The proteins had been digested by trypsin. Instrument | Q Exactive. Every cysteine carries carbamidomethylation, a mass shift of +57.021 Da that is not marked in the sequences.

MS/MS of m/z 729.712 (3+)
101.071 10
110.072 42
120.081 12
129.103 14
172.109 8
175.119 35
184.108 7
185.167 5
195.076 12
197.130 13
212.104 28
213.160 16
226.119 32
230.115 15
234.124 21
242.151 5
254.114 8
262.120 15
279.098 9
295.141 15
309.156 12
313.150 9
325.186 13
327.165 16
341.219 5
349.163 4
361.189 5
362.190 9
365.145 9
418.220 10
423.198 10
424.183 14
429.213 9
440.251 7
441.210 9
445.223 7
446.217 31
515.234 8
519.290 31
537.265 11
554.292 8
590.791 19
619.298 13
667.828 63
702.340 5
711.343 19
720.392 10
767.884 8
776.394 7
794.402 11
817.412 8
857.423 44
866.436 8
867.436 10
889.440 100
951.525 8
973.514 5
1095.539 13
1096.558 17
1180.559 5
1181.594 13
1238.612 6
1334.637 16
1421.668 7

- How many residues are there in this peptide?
  Its length is 22 residues.

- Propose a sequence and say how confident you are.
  {"NPTQLVISPGPGHPGTDSGISR": "99%"}

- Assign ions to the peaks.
  m/z 175.119: y1
m/z 519.290: y5
m/z 889.440: y9
m/z 445.223: y9^2
m/z 1180.559: y12
m/z 590.791: y12^2
m/z 619.298: y13^2
m/z 1334.637: y14
m/z 667.828: y14^2
m/z 1421.668: y15
m/z 711.343: y15^2
m/z 767.884: y16^2
m/z 817.412: y17^2
m/z 212.104: b2
m/z 313.150: b3
m/z 441.210: b4
m/z 554.292: b5
m/z 702.340: y15-H2O^2
m/z 195.076: b2-NH3
m/z 295.141: b3-H2O
m/z 423.198: b4-H2O
m/z 424.183: b4-NH3
m/z 537.265: b5-NH3
m/z 184.108: a2
m/z 213.160: int(LV)
m/z 230.115: int(TQ)
m/z 242.151: int(QL)
m/z 309.156: int(PGPG)
m/z 327.165: int(PTQ)
m/z 341.219: int(QLV)
m/z 349.163: int(GPGH)
m/z 440.251: int(PTQL)
m/z 446.217: int(PGPGH)
m/z 101.071: Q immonium
m/z 110.072: H immonium

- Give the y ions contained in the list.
  y1, y5, y9, y12, y13, y14, y15, y16 and y17.